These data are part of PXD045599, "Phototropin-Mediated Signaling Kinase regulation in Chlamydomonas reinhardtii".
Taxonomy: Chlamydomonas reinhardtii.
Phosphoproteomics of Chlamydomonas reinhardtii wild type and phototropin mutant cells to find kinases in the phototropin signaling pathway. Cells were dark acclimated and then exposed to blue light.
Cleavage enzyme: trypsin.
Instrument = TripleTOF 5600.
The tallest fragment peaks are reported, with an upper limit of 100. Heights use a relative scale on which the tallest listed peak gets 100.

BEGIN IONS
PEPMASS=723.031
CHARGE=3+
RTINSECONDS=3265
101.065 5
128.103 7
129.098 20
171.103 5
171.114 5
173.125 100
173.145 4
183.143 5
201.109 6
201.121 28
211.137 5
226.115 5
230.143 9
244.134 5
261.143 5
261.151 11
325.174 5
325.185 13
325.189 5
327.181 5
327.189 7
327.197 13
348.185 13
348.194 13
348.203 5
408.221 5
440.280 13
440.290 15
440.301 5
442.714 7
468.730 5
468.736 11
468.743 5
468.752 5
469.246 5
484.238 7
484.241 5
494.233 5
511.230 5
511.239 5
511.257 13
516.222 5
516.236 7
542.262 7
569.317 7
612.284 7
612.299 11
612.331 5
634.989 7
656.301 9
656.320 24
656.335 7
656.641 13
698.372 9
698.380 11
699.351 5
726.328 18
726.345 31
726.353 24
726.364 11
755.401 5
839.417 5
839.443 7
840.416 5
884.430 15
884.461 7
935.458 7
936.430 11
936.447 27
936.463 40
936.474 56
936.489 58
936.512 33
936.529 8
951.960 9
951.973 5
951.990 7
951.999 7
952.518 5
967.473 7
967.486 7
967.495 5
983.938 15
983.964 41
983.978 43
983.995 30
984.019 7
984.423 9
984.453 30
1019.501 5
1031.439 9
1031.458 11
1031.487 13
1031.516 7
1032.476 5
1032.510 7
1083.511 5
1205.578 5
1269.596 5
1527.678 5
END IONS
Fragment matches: 261.151 is y2; 348.185 is y3; 511.257 is y4; 612.299 is y5; 726.345 is y6; 839.417 is y7; 936.474 is y8; 468.743 is y8++; 1083.511 is y9; 542.262 is y9++; 1269.596 is y11; 1527.678 is y13; 935.458 is y16++; 983.978 is y17++; 201.121 is b2; 244.134 is y2-NH3; 494.233 is y4-NH3; 1205.578 is y11-CH4SO; 951.973 is y17-CH4SO++; 469.246 is b9-H2O++; 656.320 is b12-NH3++; 325.189 is internal-PLN; 440.290 is internal-PTKL; 698.372 is internal-PTKLEE; 840.416 is y7 isotope
Possible identities:
* TVPTKLEEGEM[Oxidation]PLNTYSNK - very high, 99%
Molecular formula: C93H151N23O34S
Calculated monoisotopic mass: 2166.0515 Da
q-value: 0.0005
Observed mass: 2166.071 Da
Order not fixed by the main ion series: T1-V2, T4-L6, G9-E10, N18-K19